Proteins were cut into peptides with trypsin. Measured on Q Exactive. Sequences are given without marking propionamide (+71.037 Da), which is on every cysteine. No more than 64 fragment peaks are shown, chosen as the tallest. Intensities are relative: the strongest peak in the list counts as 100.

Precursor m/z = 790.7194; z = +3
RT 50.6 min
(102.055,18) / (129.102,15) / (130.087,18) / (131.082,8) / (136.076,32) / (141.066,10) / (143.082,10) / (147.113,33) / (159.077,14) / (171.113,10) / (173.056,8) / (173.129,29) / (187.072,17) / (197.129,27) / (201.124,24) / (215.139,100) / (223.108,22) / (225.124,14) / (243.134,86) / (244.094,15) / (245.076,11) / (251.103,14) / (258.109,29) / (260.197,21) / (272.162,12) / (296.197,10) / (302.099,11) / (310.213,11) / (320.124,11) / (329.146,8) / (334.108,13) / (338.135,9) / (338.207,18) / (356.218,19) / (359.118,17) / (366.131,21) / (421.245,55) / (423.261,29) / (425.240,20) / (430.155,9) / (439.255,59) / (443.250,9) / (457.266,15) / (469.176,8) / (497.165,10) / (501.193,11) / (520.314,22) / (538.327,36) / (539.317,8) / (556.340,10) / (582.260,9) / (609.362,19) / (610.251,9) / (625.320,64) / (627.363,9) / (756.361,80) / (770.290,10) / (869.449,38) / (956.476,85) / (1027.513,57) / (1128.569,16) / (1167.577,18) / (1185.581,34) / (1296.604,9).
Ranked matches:
#1 ELLTVAADAGDEGTASLMSDYIK, almost certain
Matched intensity: 80% | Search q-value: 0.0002 | Precursor neutral mass: 2369.136 Da
Fragment ions:
102.055  a1
129.102  y1-H2O
130.087  y1-NH3
131.082  int. GT-CO
136.076  Imm-Y
141.066  int. GT-H2O
143.082  int. AA
147.113  y1
159.077  int. GT
171.113  int. VA
173.056  int. GD
173.129  int. TV-CO
187.072  int. AD
201.124  int. TV
215.139  a2
225.124  b2-H2O
243.134  b2
244.094  int. DAG
245.076  int. DE
258.109  int. AAD
260.197  y2
272.162  int. TVA
302.099  int. GDE
329.146  int. AADA
334.108  int. MSD
338.207  b3-H2O
356.218  b3
359.118  int. DAGD
366.131  int. SDY
423.261  y3
439.255  b4-H2O
457.266  b4
538.327  b5-H2O
556.340  b5
609.362  b6-H2O
625.320  y5
756.361  y6
869.449  y7
956.476  y8
1027.513  y9
1128.569  y10
1167.577  y11-H2O
1185.581  p^2